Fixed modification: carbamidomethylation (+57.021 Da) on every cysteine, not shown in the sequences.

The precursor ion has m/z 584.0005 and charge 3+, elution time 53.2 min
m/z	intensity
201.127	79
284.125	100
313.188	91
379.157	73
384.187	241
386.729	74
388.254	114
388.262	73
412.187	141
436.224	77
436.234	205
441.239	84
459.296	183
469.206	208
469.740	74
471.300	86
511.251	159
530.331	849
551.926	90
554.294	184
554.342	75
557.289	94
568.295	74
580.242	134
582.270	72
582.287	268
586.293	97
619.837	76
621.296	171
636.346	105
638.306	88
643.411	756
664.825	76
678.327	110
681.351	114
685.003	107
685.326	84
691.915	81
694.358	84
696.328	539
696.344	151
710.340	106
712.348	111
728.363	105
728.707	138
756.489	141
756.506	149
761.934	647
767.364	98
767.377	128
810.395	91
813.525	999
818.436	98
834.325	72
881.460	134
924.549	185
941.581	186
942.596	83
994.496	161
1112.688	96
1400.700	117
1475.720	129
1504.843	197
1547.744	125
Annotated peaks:
  388.25 y_4
  459.30 y_5
  530.33 y_6
  643.41 y_7
  756.51 y_8
  813.53 y_9
  941.58 y_10
  471.30 y_10²⁺
  761.93 y_16²⁺
  511.25 b_5
  696.33 b_7
  994.50 b_10
  201.13 y_2-NH3
  924.55 y_10-NH3
  1504.84 y_16-H2O
  621.30 b_6-H2O
  678.33 b_7-H2O
  284.13 int. PAD
  313.19 int. IAAG
  469.21 int. PADQG
  582.29 int. PADQGL
Proposed sequence: VQPADQGLQGLIAAGLAK
Estimated probability: 99%
Modifications: none | Formula: C77H132N22O24 | Theoretical neutral mass: 1748.9785 Da | Precursor mass error: +0.7 ppm | Share of listed intensity explained: 58% | Cleavages seen: 10 of 17 | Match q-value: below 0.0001 | Precursor neutral mass: 1748.980 Da

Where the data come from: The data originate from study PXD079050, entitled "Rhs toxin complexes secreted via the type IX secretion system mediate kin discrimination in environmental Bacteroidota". Species of origin: Chryseobacterium nematophagum. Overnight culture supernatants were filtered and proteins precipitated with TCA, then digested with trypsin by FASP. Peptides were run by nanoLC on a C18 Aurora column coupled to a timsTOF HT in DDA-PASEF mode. Experimental condition: material: culture supernatant (secreted proteins); time: overnight culture; extract: TCA precipitation. For digestion, trypsin was used. The peptides were measured on timsTOF HT.